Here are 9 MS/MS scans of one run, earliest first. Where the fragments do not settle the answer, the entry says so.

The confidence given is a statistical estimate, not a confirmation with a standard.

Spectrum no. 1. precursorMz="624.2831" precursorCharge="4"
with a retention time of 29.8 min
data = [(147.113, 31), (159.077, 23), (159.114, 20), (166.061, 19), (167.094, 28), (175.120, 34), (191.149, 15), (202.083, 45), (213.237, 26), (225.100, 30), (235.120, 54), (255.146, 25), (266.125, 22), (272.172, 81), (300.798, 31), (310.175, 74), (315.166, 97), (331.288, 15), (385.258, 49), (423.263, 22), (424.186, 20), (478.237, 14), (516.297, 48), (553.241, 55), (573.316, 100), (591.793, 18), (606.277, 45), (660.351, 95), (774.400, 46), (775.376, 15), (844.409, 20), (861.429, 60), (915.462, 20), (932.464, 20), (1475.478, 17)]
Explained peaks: 175.120: y1, 272.172: y2, 385.258: y3, 516.297: y4, 573.316: y5, 660.351: y6, 774.400: y7, 861.429: y8, 932.464: y9, 159.077: b2, 255.146: y2-NH3, 844.409: y8-NH3, 202.083: internal SN, 225.100: internal HS, 235.120: internal PH, 266.125: internal HQ
Hits:
- GTPHSHQPQHSDHDASNSGMLPR isolated at M+1 (prob. 90%)
Mods: none | Formula: C101H153N37O36S | Share of listed intensity explained: 56% | Order not fixed by the main ion series: G1-T2, P3-D14

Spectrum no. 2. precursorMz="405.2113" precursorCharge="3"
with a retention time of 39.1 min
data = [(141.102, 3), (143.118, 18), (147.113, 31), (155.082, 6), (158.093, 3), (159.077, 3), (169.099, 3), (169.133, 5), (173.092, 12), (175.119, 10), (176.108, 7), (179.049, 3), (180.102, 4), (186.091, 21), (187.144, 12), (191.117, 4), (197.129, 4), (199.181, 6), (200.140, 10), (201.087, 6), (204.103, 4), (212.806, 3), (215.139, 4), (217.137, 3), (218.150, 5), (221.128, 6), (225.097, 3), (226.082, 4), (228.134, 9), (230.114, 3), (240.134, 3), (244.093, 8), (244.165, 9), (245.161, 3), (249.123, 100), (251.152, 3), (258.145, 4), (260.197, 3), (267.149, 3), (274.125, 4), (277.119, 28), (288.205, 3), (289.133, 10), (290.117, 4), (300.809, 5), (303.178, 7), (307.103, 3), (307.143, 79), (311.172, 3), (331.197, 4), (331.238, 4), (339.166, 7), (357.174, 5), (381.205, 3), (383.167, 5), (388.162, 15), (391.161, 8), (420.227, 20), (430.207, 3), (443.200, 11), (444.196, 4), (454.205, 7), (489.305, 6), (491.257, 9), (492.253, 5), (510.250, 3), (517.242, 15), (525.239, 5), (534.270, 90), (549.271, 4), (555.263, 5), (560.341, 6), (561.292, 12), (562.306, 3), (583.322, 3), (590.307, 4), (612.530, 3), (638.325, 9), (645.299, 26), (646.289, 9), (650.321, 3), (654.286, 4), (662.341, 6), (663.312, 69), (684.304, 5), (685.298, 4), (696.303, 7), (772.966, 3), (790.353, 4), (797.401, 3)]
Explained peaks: 147.113: y1, 260.197: y2, 331.238: y3, 489.305: y5, 560.341: y6, 225.097: b2, 383.167: b4, 454.205: b5, 525.239: b6, 654.286: b7
Hits:
- HSSAAAEASAALK (prob. 80%)

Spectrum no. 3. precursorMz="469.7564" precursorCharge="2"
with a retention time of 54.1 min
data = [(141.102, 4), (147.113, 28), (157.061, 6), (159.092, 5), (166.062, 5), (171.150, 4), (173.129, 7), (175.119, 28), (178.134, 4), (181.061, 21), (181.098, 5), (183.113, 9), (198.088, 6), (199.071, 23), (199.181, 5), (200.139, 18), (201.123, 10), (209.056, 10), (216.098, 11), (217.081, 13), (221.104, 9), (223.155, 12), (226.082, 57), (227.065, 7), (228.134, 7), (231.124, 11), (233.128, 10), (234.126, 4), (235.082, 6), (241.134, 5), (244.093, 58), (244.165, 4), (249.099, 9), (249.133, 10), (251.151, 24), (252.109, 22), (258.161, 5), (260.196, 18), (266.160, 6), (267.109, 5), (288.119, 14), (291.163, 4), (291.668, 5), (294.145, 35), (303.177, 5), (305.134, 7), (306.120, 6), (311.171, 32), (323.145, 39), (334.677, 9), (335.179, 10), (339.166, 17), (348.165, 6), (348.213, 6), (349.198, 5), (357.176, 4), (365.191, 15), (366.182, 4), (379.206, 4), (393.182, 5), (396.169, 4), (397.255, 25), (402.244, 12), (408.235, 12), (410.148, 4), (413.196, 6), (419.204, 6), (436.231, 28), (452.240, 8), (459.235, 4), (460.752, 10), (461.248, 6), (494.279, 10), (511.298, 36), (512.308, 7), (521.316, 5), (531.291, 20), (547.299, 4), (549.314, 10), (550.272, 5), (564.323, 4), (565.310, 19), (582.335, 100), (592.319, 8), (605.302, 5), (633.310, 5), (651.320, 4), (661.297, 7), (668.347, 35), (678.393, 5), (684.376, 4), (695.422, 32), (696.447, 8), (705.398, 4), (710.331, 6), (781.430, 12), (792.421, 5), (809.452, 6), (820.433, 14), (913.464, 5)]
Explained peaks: 147.113: y1, 260.196: y2, 397.255: y3, 511.298: y4, 582.335: y5, 291.668: y5++, 695.422: y6, 348.213: y6++, 244.093: b2, 357.176: b3, 565.310: y5-NH3, 678.393: y6-NH3, 226.082: b2-H2O, 227.065: b2-NH3, 339.166: b3-H2O, 216.098: a2, 460.752: p-H2O++, 323.145: internal ANH, 365.191: internal NHL, 436.231: internal IANH
Hits:
- ENIANHLK (prob. 99%)
Mods: none | Formula: C40H67N13O13 | Error: +0.1 ppm | Share of listed intensity explained: 42% | Organism: Rattus norvegicus | Order not fixed by the main ion series: E1-N2

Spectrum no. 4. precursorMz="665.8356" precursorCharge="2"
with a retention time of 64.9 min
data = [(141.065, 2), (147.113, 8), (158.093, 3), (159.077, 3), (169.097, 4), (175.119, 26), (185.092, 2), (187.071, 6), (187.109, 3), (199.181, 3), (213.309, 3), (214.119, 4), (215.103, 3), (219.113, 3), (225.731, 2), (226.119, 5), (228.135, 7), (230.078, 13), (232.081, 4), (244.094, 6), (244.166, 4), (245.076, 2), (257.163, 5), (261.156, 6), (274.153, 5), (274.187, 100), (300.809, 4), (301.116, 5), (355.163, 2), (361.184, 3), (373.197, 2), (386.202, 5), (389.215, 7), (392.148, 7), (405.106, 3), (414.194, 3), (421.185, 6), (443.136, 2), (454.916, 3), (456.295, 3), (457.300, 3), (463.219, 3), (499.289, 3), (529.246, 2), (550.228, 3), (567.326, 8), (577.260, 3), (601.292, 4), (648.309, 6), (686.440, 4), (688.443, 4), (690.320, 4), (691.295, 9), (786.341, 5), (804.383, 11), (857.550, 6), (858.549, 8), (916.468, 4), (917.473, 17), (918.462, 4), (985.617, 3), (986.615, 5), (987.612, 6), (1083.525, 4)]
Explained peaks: 175.119: y1, 361.184: y3, 577.260: y5, 691.295: y6, 804.383: y7, 917.473: y8, 187.071: b2, 244.094: b3, 301.116: b4, 414.194: b5, 158.093: y1-NH3, 159.077: a2, 386.202: a5, 228.135: internal GGI
Hits:
- GEGGILINSQ[Deamidated]GER (prob. 85%)
- GEGGILIN[Deamidated]SQGER (prob. 10%)
Mods: deamidation on Q10 | Formula: C54H91N17O22 | Error: +3.1 ppm | Share of listed intensity explained: 26% | Organism: Rattus norvegicus | Order not fixed by the main ion series: G1-E2, S9-Q10, G11-E12

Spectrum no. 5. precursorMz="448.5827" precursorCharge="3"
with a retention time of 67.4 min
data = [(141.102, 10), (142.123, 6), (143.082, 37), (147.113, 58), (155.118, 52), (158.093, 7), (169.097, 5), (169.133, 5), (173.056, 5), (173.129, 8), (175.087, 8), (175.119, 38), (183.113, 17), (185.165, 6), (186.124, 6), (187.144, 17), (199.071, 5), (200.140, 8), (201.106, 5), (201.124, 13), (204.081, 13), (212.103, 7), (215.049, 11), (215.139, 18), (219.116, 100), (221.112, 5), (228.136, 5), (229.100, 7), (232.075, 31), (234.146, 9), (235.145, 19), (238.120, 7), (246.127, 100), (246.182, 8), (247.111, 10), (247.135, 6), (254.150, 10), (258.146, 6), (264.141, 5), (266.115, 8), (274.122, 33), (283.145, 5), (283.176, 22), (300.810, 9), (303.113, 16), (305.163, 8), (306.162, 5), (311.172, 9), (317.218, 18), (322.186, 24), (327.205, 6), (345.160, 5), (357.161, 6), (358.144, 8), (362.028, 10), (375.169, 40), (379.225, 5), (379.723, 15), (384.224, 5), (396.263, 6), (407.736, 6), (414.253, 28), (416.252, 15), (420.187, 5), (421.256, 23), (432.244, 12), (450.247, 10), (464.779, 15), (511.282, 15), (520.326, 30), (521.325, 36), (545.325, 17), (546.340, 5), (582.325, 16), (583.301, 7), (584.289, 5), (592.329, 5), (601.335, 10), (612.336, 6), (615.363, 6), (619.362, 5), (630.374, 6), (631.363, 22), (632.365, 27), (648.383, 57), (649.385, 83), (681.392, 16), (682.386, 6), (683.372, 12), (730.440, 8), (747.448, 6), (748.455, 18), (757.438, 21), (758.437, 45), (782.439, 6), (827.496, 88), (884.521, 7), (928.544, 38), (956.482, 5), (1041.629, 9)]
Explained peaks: 147.113: y1, 246.182: y2, 317.218: y3, 432.244: y4, 545.325: y5, 730.440: y6, 827.496: y7, 414.253: y7++, 928.544: y8, 464.779: y8++, 1041.629: y9, 521.325: y9++, 601.335: y10++, 143.082: b2, 303.113: b3, 592.329: y10-H2O++, 345.160: internal AC[Carbamidomethyl]L, 357.161: internal C[Carbamidomethyl]LT-H2O, 375.169: internal C[Carbamidomethyl]LT, 384.224: internal TPK[Carbamidomethyl], 396.263: internal PK[Carbamidomethyl]L, 582.325: internal PK[Carbamidomethyl]LDA, 681.392: internal PK[Carbamidomethyl]LDAV
Hits:
- AAC[Carbamidomethyl]LTPK[Carbamidomethyl]LDAVK (prob. 90%)
Mods: carbamidomethylation on C3 and carbamidomethylation on K7 | Formula: C58H102N16O18S | Error: -1.2 ppm | Share of listed intensity explained: 29% | Organism: Rattus norvegicus | Order not fixed by the main ion series: none

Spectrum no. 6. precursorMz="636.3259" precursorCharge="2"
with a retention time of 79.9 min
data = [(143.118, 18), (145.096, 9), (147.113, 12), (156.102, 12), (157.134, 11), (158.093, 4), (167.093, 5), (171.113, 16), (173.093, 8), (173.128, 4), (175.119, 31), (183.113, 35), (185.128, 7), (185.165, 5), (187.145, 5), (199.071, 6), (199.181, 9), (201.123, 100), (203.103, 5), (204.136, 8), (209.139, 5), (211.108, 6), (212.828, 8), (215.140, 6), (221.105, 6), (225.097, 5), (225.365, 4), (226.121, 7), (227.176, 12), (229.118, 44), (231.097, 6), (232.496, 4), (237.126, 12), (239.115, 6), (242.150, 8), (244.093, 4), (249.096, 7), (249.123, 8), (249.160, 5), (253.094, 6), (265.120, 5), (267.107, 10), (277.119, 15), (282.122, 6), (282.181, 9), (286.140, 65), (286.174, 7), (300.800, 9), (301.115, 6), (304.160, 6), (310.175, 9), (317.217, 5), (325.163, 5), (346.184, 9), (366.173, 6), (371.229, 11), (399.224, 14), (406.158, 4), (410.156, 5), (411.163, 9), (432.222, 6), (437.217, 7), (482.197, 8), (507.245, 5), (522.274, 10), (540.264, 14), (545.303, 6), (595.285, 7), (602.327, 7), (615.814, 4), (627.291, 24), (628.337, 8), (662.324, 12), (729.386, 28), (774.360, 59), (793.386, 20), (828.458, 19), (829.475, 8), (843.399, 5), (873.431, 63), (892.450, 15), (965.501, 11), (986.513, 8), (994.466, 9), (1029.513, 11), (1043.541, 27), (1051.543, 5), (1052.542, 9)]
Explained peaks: 175.119: y1, 346.184: y3, 540.264: y4, 627.291: y5, 774.360: y6, 873.431: y7, 437.217: y7++, 986.513: y8, 1043.541: y9, 522.274: y9++, 229.118: b2, 286.140: b3, 399.224: b4, 158.093: y1-NH3, 211.108: b2-H2O, 201.123: a2, 371.229: a4, 143.118: internal LG-CO, 171.113: internal LG, 282.122: internal SH[Carbamidomethyl]
Hits:
- DLGIVFSH[Carbamidomethyl]GNR (prob. 75%)

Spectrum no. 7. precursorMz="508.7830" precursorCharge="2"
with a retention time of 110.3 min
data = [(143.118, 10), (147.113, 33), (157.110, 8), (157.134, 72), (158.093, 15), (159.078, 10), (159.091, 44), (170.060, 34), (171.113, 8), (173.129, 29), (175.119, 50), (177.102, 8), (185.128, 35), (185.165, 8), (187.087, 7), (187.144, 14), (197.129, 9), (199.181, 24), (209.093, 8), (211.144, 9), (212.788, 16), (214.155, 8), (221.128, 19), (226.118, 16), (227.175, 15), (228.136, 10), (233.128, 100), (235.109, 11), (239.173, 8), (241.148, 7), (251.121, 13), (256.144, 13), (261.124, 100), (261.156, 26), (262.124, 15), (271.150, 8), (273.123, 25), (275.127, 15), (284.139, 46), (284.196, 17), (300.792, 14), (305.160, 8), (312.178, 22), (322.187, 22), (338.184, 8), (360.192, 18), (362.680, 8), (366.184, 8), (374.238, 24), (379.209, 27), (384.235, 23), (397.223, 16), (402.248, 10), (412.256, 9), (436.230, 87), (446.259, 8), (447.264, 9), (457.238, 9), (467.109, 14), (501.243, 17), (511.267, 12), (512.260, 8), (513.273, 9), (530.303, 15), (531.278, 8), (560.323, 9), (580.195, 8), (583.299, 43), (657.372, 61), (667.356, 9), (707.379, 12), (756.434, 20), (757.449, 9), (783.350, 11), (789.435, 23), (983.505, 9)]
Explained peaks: 147.113: y1, 261.156: y2, 374.238: y3, 560.323: y4, 657.372: y5, 756.434: y6, 261.124: b2, 360.192: b3, 233.128: a2, 397.223: internal PWI, 511.267: internal PWIN, 159.091: immonium W
Hits:
- PYVPWINK (prob. 99%)
Mods: none | Formula: C51H73N11O11 | Error: +2.3 ppm | Share of listed intensity explained: 30% | Organism: Rattus norvegicus | Order not fixed by the main ion series: P1-Y2

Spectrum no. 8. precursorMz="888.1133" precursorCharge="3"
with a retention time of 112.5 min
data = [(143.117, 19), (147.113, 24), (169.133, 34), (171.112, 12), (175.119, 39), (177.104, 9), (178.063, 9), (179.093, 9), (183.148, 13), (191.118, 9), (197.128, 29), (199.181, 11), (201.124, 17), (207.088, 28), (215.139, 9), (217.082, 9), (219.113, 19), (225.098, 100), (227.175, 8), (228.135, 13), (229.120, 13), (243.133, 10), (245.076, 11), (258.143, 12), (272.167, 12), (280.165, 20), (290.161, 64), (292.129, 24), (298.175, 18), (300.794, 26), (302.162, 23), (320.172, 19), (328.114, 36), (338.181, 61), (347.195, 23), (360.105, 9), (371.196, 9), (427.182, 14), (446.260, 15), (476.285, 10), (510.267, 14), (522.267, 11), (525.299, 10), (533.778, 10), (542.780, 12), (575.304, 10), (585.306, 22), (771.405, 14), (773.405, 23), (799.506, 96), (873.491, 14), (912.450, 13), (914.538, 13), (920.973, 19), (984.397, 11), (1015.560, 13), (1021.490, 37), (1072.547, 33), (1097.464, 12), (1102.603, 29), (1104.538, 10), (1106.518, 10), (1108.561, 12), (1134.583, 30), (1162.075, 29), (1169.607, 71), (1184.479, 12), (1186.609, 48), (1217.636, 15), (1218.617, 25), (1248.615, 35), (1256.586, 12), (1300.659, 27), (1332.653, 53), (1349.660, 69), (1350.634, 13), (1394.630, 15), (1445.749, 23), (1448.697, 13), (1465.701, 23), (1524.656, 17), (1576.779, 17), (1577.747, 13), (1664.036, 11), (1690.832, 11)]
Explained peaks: 175.119: y1, 476.285: y4, 799.506: y7, 914.538: y8, 1015.560: y9, 1102.603: y10, 1217.636: y11, 1332.653: y12, 1445.749: y13, 1576.779: y14, 1690.832: y15, 1162.075: y21++, 1218.617: y22++, 225.098: b2, 338.181: b3, 542.780: b10++, 1104.538: y20-H2O++, 207.088: b2-H2O, 320.172: b3-H2O, 533.778: b10-H2O++, 280.165: internal SLP-H2O, 298.175: internal SLP
Hits:
- HSLPPVTTHNMIDDSTDPILSTIR isolated at M+2 (prob. 90%)
Mods: none | Formula: C114H186N32O39S | Share of listed intensity explained: 35% | Organism: Rattus norvegicus | Order not fixed by the main ion series: H1-S2, P4-H9, P18-L20, S21-I23

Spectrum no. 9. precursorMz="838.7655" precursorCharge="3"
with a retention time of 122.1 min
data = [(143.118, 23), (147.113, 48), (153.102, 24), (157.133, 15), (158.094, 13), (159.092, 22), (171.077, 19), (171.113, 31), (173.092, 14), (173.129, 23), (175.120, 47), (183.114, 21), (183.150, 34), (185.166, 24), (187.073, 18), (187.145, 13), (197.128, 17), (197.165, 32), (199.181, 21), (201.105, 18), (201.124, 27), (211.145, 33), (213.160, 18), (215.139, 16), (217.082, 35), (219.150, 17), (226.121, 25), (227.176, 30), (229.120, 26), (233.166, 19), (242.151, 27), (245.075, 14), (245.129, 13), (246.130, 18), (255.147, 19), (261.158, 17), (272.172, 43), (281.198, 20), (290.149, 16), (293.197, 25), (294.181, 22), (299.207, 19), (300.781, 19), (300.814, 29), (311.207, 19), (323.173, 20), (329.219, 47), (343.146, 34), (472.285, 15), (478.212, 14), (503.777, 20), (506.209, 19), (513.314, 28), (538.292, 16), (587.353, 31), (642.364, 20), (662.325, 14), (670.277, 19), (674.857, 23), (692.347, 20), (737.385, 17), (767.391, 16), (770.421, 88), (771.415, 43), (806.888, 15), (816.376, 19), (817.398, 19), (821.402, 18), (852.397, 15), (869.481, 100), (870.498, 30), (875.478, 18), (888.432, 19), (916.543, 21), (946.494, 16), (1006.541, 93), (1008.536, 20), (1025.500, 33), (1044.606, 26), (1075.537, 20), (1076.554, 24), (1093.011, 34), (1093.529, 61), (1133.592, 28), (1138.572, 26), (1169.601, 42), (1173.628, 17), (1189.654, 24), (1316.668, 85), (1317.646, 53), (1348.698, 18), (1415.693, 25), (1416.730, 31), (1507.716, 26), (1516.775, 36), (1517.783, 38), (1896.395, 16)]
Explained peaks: 175.120: y1, 272.172: y2, 513.314: y4, 642.364: y5, 770.421: y6, 869.481: y7, 1006.541: y8, 503.777: y8++, 1169.601: y9, 1316.668: y10, 1516.775: y12, 1093.011: y17++, 329.219: b3, 1507.716: b12, 158.094: y1-NH3, 255.147: y2-NH3, 311.207: b3-H2O, 817.398: b7-NH3, 506.209: internal PMNY, 1517.783: y12 isotope
Hits:
- KSLPMNYYTVFYHVQEQLPR isolated at M+1 (prob. 95%)
Mods: none | Formula: C117H173N29O31S | Share of listed intensity explained: 32% | Organism: Rattus norvegicus | Order not fixed by the main ion series: K1-L3, P4-Y8, T9-V10, Q17-L18

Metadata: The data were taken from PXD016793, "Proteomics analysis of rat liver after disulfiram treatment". Sample: Rattus norvegicus. Sample conditions: strain: Sprague-Dawley; material: liver; treatment: disulfiram; dose: 100 mg/kg body weight; medium: standard diet; time: 12 weeks. The digestion used trypsin. MS/MS on Q Exactive, fragmentation by HCD.